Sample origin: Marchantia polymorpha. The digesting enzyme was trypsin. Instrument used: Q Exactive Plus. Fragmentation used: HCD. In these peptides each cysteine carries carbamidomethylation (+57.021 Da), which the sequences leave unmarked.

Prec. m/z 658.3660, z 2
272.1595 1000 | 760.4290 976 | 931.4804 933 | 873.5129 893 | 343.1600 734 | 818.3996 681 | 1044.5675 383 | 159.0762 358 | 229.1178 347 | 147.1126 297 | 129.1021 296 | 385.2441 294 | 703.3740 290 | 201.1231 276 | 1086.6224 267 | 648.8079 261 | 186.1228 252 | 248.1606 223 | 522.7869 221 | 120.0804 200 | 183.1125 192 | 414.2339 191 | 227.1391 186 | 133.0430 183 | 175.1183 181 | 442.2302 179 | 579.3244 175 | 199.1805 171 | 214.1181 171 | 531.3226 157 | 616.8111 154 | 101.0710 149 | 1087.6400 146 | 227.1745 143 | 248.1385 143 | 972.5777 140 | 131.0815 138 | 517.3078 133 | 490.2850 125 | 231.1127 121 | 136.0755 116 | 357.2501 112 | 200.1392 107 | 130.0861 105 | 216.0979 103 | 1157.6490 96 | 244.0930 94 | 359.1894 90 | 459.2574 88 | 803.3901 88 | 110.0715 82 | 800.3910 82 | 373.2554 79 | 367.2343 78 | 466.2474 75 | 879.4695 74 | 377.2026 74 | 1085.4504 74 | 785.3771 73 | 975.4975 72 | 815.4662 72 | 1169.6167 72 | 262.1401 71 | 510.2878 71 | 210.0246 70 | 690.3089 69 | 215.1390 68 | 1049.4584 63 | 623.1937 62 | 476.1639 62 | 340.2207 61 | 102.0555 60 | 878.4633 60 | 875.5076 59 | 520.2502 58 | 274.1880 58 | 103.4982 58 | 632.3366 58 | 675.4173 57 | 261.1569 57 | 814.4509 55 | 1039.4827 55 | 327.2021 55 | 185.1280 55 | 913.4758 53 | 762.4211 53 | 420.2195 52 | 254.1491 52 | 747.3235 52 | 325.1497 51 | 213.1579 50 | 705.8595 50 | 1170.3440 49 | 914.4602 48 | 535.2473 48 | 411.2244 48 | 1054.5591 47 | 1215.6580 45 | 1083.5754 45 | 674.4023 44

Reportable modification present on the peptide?
The answer is no.

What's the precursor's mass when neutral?
1314.717 Da, where the mass equals 2 times (m/z − 1.00728).

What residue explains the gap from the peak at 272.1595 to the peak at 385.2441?
The separation is 113.0846, consistent with leucine or isoleucine (L/I) at residue mass 113.0841.

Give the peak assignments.
y1 +K 147.1126; y2 +D 262.1401; y4 +RV 517.3078; y5 +D 632.3366; y6 +A 703.3740; y7 +D 818.3996; y8 +L 931.4804; y8 2+ 466.2474; y9 +L 1044.5675; y9 2+ 522.7869; y10 +L 1157.6490; y10 2+ 579.3244; b2 +SA 159.0762; b3 +L 272.1595; b4 +L 385.2441; b11 1169.6167; y1-H2O 129.1021; y1-NH3 130.0861; y7-H2O 800.3910; y8-H2O 913.4758; y8-NH3 914.4602; b3-H2O 254.1491; b4-H2O 367.2343; a2 131.0815; a4 357.2501

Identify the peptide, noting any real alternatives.
SALLLDADRVDK 0.99

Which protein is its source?
50S ribosomal protein L31 (AXG93_167s1390, A0A176WNA1), residues 89 to 100.

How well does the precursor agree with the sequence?
Against the calculated m/z of 658.3644, the error is +2.4 ppm.